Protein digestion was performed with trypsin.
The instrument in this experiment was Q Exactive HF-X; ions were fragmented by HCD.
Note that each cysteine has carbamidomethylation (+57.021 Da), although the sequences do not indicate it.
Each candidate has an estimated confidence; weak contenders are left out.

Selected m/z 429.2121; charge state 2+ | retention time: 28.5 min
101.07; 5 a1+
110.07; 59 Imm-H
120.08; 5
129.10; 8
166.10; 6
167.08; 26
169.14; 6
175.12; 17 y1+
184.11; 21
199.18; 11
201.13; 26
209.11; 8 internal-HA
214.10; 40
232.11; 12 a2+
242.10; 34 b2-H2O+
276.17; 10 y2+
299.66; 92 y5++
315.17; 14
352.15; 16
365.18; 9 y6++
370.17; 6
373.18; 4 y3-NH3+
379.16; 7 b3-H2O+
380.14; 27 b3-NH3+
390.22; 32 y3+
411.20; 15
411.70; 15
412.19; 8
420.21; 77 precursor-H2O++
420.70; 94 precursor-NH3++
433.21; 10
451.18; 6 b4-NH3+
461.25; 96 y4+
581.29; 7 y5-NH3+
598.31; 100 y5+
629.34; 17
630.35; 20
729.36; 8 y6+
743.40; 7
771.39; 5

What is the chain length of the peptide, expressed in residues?
7 residues in total.

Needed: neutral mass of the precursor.
It is 856.410 Da, since (m/z − 1.00728) × 2 gives that value.

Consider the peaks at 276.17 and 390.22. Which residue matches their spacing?
The distance between the peaks is 114.05, which fits the residue mass of asparagine (N), 114.04.

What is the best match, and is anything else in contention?
QMHANTR
Reliability: confident

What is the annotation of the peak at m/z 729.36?
The peak at m/z 729.36 is y6+: the last 6 residues (MHANTR), charge 1+.

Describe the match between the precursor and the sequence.
The theoretical m/z is 429.2060, which gives an error of +14.3 ppm.

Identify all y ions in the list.
y1, y2, y3, y4, y5 and y6.